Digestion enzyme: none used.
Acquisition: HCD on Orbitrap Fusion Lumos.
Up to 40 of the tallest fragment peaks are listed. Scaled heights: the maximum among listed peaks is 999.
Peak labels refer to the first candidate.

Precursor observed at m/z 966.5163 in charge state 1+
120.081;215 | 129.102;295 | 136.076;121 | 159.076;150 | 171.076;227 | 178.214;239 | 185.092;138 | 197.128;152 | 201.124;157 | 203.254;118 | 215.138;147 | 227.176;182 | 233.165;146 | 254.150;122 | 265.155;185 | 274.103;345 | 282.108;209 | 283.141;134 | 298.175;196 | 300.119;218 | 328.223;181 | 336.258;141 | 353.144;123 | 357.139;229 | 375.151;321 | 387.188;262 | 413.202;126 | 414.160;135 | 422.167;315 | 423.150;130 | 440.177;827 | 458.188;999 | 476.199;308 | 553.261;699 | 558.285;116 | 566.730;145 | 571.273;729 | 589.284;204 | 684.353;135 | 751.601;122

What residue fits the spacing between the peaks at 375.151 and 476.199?
The step is 101.048; threonine (T) has residue mass 101.048 and matches it.

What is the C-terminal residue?
Residue: valine (V).

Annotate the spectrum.
* 120.081 = immonium F
* 159.076 = b2
* 265.155 = y2
* 274.103 = b3
* 328.223 = int TIL
* 357.139 = b4-H2O
* 375.151 = b4
* 458.188 = b5-H2O
* 476.199 = b5
* 571.273 = b6-H2O
* 589.284 = b6
* 684.353 = b7-H2O

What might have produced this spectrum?
SADTTILFV, almost certain, 99%

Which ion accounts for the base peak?
For m/z 458.188, the assignment is b5-H2O: the first 5 residues (SADTT), charge 1+ after loss of water.

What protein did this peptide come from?
Translocon-associated protein subunit alpha (SSR1, P43307), residues 82 to 90.

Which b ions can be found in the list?
b2, b3, b4, b5 and b6.